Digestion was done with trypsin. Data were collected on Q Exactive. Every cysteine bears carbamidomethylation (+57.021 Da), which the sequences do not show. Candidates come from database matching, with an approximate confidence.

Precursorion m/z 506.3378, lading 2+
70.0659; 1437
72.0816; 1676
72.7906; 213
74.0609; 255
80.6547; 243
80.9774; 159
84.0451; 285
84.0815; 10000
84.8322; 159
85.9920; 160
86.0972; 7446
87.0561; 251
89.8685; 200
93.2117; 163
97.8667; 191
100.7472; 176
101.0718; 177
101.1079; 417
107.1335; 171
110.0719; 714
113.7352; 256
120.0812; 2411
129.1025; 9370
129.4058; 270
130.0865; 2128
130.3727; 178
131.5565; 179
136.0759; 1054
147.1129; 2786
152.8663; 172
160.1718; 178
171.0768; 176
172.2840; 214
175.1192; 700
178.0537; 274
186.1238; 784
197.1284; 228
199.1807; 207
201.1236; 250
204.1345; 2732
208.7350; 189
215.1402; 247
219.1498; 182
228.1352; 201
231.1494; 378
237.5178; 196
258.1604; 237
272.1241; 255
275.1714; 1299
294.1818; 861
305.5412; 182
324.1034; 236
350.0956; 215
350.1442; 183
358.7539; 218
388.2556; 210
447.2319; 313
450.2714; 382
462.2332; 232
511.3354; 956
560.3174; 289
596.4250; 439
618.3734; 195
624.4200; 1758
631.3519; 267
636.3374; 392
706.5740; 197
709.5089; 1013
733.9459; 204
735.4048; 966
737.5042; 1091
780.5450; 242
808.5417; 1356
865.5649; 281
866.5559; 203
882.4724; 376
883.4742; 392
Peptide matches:
  R(me)QLIVLAGK | outside chance
Neutral mass: 1010.661 Da
Labelled peaks: 147.1129 (y(1)+), 204.1345 (y(2)+), 275.1714 (y(3)+), 388.2556 (y(4)+), 624.4200 (b(5)+), 737.5042 (b(6)+), 808.5417 (b(7)+), 865.5649 (b(8)+), 129.1025 (y(1)-H2O+), 130.0865 (y(1)-NH3+), 186.1238 (y(2)-H2O+), 596.4250 (a(5)+), 709.5089 (a(6)+), 780.5450 (a(7)+), 72.0816 (imm. V), 84.0451 (imm. Q-NH3), 84.0815 (imm. K-NH3), 86.0972 (imm. L/I), 101.0718 (imm. Q), 101.1079 (imm. K)